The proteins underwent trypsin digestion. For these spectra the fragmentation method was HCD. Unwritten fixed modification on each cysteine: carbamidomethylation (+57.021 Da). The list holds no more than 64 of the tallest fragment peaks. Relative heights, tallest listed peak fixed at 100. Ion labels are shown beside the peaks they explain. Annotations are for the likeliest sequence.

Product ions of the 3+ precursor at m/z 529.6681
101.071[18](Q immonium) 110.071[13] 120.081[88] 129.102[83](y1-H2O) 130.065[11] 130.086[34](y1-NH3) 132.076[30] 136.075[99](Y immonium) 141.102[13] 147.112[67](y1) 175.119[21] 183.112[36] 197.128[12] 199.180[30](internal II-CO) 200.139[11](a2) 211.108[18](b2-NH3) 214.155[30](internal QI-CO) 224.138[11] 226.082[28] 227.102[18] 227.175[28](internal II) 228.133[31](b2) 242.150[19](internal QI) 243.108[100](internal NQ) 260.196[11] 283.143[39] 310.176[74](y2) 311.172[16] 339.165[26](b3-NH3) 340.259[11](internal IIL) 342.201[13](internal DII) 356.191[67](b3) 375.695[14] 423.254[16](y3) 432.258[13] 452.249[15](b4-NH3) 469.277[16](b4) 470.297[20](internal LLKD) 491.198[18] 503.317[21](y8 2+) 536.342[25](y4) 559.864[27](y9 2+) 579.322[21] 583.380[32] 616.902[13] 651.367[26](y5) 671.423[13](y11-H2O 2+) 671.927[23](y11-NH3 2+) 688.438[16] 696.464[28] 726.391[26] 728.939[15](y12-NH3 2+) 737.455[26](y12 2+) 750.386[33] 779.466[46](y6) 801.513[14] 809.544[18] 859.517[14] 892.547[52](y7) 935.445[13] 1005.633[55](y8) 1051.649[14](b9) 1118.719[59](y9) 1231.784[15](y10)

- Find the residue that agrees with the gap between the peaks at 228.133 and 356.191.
  Between the peaks lies a gap of 128.058, matching glutamine (Q), for which the residue mass is 128.059.

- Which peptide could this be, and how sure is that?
  INQIILLKDIIYK [0.99]

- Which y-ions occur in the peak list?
  y1, y2, y3, y4, y5, y6, y7, y8, y9, y10 and y12.